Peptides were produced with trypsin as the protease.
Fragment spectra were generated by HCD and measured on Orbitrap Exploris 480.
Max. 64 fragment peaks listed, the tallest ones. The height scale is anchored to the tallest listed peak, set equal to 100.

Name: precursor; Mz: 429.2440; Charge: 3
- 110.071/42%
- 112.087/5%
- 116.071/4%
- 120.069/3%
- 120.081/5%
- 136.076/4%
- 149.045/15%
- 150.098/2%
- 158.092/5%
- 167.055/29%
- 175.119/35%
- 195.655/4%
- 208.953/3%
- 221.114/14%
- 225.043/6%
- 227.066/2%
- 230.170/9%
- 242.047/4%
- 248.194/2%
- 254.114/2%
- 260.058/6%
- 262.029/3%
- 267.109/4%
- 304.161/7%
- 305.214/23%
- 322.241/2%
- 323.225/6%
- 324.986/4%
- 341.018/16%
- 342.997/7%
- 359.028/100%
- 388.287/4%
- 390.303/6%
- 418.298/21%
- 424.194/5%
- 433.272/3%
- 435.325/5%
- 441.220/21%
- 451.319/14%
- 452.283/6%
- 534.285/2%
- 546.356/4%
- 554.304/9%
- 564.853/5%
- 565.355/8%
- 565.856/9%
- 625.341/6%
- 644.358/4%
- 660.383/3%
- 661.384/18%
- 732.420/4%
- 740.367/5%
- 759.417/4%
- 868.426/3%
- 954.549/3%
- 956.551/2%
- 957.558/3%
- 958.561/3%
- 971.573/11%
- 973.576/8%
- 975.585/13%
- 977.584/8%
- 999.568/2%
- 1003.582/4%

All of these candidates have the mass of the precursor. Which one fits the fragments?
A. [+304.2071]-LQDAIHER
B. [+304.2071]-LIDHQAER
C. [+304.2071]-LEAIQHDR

Answer: A
b and y ions matched in the spectrum: 12 for A, 4 for B and 3 for C.

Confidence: 0.99
Peak annotations:
immonium H: 110.071
immonium R-NH3: 112.087
y1-NH3: 158.092
y1: 175.119
y3++: 221.114
y2: 304.161
cleaved tag: 305.214
a1: 390.303
b1: 418.298
y3-NH3: 424.194
y3: 441.220
b2: 546.356
y4: 554.304
y5: 625.341
b3-NH3: 644.358
b3: 661.384
b4: 732.420
y6: 740.367
y7: 868.426